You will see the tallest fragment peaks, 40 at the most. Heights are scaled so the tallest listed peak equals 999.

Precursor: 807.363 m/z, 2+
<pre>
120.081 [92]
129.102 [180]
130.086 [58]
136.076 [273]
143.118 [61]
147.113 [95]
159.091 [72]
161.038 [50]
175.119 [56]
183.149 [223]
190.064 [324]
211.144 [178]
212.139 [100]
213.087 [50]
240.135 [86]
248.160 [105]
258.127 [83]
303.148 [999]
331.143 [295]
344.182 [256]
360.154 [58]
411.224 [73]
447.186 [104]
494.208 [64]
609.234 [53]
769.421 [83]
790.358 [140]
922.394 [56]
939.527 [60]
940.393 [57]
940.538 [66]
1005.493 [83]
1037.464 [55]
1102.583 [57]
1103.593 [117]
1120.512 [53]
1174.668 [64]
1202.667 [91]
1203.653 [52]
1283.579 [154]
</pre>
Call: (+57.02)-C(+57.02)IYDSKPDFSPID
Probability correct: 40%
Assigned peaks:
- 344.182: y(3) +PID
- 790.358: y(7)
- 1005.493: y(9) +SK
- 1120.512: y(10) +D
- 1283.579: y(11) +Y
- 331.143: b(2) +(+57.02)-C(+57.02)I
- 494.208: b(3) +Y
- 609.234: b(4) +D
- 190.064: a(1)
- 303.148: a(2)
- 183.149: int. PI-28
- 211.144: int. PI
- 213.087: int. PD
- 360.154: int. PDF
- 447.186: int. PDFS
- 120.081: Imm-F
- 136.076: Imm-Y

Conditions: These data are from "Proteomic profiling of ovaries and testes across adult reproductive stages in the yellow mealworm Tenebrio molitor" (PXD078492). Sample source (organism): Tenebrio molitor. Recorded for this sample: material: ovary; time: 1 days post-eclosion. Protein cleavage by trypsin. For these measurements the instrument was Q Exactive HF and fragmentation was done by HCD.